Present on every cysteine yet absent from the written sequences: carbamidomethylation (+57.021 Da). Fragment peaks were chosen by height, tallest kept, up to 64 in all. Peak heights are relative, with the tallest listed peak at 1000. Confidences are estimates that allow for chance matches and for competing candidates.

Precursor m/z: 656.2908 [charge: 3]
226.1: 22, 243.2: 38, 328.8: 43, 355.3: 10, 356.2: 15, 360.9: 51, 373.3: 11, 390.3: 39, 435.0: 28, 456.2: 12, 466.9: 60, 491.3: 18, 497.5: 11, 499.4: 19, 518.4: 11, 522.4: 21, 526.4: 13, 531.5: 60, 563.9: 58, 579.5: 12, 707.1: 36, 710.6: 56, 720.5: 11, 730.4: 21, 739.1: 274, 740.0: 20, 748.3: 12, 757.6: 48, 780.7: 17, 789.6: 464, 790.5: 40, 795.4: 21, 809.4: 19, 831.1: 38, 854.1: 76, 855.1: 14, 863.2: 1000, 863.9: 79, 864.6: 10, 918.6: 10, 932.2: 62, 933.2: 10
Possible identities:
1. NQFTGNDEEPDERLM(+15.99)R | very strong, 99%
Modifications: oxidation on M15
Molecular formula: C79H123N25O32S
Precursor error: +1.0 ppm
Bond coverage: 7 of 15
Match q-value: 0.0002
Stretches of unproven order: N1-Q2, G5-E8, P10-D11, E12-R13, L14-R16
Fragment ions: 226.1 [b_2-NH3] | 243.2 [b_2] | 360.9 [y_5(2+)] | 390.3 [b_3] | 435.0 [y_3] | 466.9 [y_7(2+)] | 531.5 [y_8(2+)] | 739.1 [y_12(2+)] | 789.6 [y_13(2+)] | 863.2 [y_14(2+)] | 932.2 [y_7] | 933.2 [y_7 M+1]

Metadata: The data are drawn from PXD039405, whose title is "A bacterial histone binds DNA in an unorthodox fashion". Experimental condition: organism: Bdellovibrio bacteriovorus; material: cells; extract: sucrose gradient top fraction (soluble cytosolic proteins); method: LTQ Orbitrap Velos, CID, 120 min stepped gradient. Enzymatic digestion was performed using trypsin. Fragmentation technique: CID. Expect fragment mass errors of up to 0.5 m/z.